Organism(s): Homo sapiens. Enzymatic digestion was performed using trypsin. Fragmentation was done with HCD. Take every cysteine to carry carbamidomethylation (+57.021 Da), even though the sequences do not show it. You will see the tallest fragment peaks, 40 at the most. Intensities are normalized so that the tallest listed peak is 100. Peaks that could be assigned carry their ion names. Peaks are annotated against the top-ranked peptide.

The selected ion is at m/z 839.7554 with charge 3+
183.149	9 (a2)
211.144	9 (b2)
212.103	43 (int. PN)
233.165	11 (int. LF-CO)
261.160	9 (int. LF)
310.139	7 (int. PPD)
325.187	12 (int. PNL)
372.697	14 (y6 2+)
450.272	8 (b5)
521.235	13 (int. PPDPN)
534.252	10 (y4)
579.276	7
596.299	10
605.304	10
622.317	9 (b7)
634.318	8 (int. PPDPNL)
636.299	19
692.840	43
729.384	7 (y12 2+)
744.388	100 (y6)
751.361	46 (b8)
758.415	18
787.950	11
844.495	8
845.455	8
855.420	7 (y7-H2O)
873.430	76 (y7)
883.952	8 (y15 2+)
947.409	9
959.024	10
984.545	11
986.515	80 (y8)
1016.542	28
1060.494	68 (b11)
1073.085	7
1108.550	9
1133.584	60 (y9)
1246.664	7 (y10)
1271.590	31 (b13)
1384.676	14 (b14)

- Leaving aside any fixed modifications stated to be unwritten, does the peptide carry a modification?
  No modification to report.

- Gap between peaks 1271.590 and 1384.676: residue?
  Taking the difference yields 113.086, in agreement with leucine or isoleucine (L/I), residue mass 113.084.

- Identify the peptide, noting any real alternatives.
  LPPAAGDEPPDPNLFIEPITEER 98%

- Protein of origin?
  Chromodomain-helicase-DNA-binding protein 8 (CHD8, Q9HCK8), residues 1860 to 1882.